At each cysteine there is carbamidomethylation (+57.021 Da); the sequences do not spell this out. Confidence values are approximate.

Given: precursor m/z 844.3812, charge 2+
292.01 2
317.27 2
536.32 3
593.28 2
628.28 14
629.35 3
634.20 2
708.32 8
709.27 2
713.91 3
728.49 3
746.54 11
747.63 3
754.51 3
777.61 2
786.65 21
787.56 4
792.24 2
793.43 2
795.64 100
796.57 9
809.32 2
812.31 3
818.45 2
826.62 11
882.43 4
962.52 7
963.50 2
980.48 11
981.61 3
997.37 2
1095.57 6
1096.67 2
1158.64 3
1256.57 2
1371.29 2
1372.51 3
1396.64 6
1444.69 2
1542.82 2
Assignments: 317.27 -> y3 +VAK | 628.28 -> y6 +PVD | 980.48 -> y10 | 1095.57 -> y11 +D | 1396.64 -> y14 +ATE | 292.01 -> b2 +YK | 593.28 -> b5 +ATE | 708.32 -> b6 +D | 1256.57 -> b12 | 754.51 -> y8-H3PO4 | 882.43 -> y10-H3PO4 | 997.37 -> y11-H3PO4 | 713.91 -> y15-H3PO4 2+ | 818.45 -> b8-H2O | 1158.64 -> b12-H3PO4 | 1372.51 -> b14-H3PO4 | 795.64 -> prec-H3PO4 2+ | 629.35 -> y6 M+1 | 709.27 -> b6 M+1 | 981.61 -> y10 M+1 | 1096.67 -> y11 M+1
Peptide candidates: {"YKATEDGAGS[Phospho]PVDVAK": "secure"}
Modified residues: phosphorylation on S10
Monoisotopic mass: 1686.7502 Da
Cleavages seen: 6 of 15
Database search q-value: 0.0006
Order not fixed by the main ion series: Y1-K2, A3-E5, G7-S10, P11-V12, V14-K16

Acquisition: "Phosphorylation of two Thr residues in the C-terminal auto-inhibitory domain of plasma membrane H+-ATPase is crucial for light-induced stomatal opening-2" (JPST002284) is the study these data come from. The sample material stems from Arabidopsis thaliana. Protein cleavage by trypsin. The instrument used was LTQ Orbitrap. The fragment scans are low resolution (about ±0.5 m/z).